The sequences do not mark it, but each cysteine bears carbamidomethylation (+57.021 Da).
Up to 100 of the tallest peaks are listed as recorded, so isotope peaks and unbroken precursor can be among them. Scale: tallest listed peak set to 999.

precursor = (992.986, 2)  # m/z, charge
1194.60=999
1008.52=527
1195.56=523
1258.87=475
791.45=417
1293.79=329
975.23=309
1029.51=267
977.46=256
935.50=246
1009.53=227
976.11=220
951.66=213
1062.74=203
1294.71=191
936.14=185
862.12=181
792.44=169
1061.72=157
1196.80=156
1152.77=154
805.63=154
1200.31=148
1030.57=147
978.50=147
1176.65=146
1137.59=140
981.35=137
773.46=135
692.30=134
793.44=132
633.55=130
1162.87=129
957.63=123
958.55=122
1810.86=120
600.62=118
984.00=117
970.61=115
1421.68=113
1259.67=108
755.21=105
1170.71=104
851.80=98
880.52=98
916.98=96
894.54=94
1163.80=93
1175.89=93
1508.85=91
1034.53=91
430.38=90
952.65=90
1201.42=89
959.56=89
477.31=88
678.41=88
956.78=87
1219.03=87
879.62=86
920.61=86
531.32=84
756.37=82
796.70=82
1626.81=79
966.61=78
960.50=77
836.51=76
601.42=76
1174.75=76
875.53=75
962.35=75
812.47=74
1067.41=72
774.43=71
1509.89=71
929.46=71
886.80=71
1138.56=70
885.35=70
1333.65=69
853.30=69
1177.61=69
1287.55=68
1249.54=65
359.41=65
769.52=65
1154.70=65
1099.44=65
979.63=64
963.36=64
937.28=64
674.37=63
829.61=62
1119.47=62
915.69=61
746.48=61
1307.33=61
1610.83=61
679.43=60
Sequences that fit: {"DFLTSQVGEGGTDFTAALR": "very high"}
Modified residues: none; Elemental formula: C86H133N23O31; Calculated mass: 1983.9538 Da; Backbone bonds with an ion: 17 of 18; Residues the ladder does not order: A17-L18
Peak labels: 359.41 -> y3, 430.38 -> y4, 477.31 -> b4, 531.32 -> y5, 674.37 -> b6-18, 678.41 -> y6, 692.30 -> b6, 773.46 -> b7-18, 791.45 -> b7, 792.44 -> b7 iso1, 793.44 -> y7, 805.63 -> y16(2+), 862.12 -> y17(2+), 894.54 -> y8, 935.50 -> y18(2+), 951.66 -> y9, 952.65 -> y9 iso1, 977.46 -> b9, 978.50 -> b9 iso1, 984.00 -> parent-18(2+), 1008.52 -> y10, 1009.53 -> y10 iso1, 1034.53 -> b10, 1137.59 -> y11, 1138.56 -> y11 iso1, 1194.60 -> y12, 1195.56 -> y12 iso1, 1293.79 -> y13, 1294.71 -> y13 iso1, 1421.68 -> y14, 1508.85 -> y15, 1509.89 -> y15 iso1, 1626.81 -> b16, 1810.86 -> b18

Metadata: The sample derives from Magallana gigas. Conditions of this sample: material: gill mitochondria; extract: phosphoprotein-enriched mitochondrial proteins. Proteins were digested with trypsin. Fragments were measured at unit resolution, so match them within 0.5 m/z.